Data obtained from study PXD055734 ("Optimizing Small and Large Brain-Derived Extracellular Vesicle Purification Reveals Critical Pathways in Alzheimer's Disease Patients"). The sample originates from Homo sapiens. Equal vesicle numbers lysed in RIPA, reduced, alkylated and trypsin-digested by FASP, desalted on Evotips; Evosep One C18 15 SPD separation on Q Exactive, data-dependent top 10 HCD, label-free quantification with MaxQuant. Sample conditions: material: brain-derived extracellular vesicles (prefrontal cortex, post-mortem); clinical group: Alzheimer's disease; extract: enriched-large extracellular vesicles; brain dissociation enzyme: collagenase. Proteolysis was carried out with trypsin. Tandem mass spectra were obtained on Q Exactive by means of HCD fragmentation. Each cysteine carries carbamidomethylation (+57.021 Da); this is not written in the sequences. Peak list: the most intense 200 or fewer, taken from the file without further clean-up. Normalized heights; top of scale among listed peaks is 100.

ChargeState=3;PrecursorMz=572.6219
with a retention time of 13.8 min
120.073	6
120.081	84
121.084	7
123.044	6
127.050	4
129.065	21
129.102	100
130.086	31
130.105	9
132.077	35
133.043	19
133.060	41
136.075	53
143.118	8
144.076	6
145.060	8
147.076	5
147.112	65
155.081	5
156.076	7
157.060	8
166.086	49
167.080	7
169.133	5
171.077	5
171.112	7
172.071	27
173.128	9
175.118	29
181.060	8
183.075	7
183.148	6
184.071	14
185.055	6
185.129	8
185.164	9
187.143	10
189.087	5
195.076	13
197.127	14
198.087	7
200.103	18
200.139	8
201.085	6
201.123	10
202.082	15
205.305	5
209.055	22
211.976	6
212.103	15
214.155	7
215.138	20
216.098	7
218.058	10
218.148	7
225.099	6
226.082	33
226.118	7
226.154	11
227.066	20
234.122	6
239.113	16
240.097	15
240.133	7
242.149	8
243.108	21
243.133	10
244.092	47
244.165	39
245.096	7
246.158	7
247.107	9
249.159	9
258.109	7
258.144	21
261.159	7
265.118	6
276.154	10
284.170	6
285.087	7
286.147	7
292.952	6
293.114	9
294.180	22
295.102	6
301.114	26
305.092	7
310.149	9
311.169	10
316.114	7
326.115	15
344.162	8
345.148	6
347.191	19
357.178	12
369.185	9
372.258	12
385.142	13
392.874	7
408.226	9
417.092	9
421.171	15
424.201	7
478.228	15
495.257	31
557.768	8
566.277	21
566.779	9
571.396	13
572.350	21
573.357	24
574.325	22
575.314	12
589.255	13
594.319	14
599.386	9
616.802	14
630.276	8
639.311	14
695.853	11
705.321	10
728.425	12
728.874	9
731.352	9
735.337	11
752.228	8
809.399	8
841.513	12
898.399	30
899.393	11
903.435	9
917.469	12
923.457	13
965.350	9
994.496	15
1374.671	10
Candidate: NQQITHANNTVSNFK
Confidence: 0.99
Alternatives: nothing close
Modified residues: none; Elemental formula: C72H114N24O25; Calculated mass: 1714.8387 Da; Mass error: +3.0 ppm; Explained intensity: 28%; Protein match: Heat shock protein 105 kDa (HSPH1, Q92598); Organism: Homo sapiens; Order not fixed by the main ion series: N1-Q2, Q3-I4, N9-T10
Fragment ions: [(147.112, "y1"), (294.180, "y2"), (408.226, "y3"), (495.257, "y4"), (594.319, "y5"), (809.399, "y7"), (923.457, "y8"), (994.496, "y9"), (566.277, "y10^2"), (616.802, "y11^2"), (243.108, "b2"), (129.102, "y1-H2O"), (130.086, "y1-NH3"), (478.228, "y4-NH3"), (557.768, "y10-NH3^2"), (225.099, "b2-H2O"), (226.082, "b2-NH3"), (705.321, "b6-NH3"), (310.149, "int. THA"), (120.081, "F immonium"), (121.084, "F immonium 13C"), (130.105, "y1-H2O 13C"), (566.779, "y10^2 13C")]